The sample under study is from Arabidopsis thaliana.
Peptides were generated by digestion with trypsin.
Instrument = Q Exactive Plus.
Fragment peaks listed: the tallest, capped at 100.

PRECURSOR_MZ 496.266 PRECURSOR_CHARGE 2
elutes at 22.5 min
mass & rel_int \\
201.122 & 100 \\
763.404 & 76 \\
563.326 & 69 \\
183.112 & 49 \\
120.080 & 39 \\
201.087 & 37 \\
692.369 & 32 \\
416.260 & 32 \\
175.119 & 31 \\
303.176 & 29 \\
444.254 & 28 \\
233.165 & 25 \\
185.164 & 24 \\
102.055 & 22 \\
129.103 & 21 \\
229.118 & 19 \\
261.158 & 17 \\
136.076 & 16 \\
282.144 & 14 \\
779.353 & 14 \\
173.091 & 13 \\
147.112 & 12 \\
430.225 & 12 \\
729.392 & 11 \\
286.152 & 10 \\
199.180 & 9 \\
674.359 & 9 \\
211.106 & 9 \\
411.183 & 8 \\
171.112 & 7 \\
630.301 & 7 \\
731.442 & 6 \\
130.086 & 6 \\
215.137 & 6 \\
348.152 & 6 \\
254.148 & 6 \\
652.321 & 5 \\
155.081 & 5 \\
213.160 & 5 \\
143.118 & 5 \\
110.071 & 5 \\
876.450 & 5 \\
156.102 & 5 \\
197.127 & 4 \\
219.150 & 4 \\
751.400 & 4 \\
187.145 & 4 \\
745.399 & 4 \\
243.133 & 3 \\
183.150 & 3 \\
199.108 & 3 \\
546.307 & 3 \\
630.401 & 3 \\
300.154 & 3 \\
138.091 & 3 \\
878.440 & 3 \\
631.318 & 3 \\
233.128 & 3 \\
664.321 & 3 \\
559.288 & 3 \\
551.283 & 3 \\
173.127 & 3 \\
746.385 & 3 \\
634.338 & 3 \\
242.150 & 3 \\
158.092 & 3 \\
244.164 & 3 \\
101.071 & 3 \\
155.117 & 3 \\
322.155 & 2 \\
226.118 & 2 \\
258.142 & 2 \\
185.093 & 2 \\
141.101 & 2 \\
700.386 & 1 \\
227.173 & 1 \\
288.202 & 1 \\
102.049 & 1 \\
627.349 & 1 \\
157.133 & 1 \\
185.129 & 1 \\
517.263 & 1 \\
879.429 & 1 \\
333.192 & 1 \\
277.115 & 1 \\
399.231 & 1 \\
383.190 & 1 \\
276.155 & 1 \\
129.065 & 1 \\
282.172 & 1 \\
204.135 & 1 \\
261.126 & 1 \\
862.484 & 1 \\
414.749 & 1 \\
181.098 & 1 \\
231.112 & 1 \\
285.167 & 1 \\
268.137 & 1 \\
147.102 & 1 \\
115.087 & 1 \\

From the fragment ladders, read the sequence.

The 2+ precursor ion, m/z 496.266, has neutral mass 990.517 Da.

Reading the y ions from the C-terminus, with water plus a proton (19.018) as the start:
y1 175.119: +156.101 = R
y2 303.176: +128.057 = Q
y3 416.260: +113.084 = L/I
y4 563.326: +147.066 = F
y5 692.369: +129.043 = E
y6 763.404: +71.035 = A
y7 862.484: +99.080 = V
The last y ion falls 129.04 short of MH+, which corresponds to E

b ladder as read from the N-terminus, with a proton (1.007) as the base:
b2 229.118: +228.111 = maybe D + L/I, or E + V, or M + P; order not shown
b3 300.154: +71.036 = A

The match is the peptide EVAEFIQR. Its calculated mass is 990.513 Da. The masses do not tell L from I, so that choice is not read from the ladders.

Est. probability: 99%
Annotated peaks: 175.119 (y1); 303.176 (y2); 416.260 (y3); 563.326 (y4); 282.172 (y4^2+); 692.369 (y5); 763.404 (y6); 862.484 (y7); 229.118 (b2); 300.154 (b3); 158.092 (y1-17); 285.167 (y2-18); 286.152 (y2-17); 399.231 (y3-17); 546.307 (y4-17); 674.359 (y5-18); 745.399 (y6-18); 746.385 (y6-17); 211.106 (b2-18); 282.144 (b3-18); 411.183 (b4-18); 102.055 (a1); 201.122 (a2); 143.118 (internal VA-28); 171.112 (internal VA); 173.091 (internal AE-28); 201.087 (internal AE); 233.165 (internal FI-28); 242.150 (internal IQ); 261.158 (internal FI); 277.115 (internal EF); 348.152 (internal AEF); 101.071 (immonium Q); 120.080 (immonium F)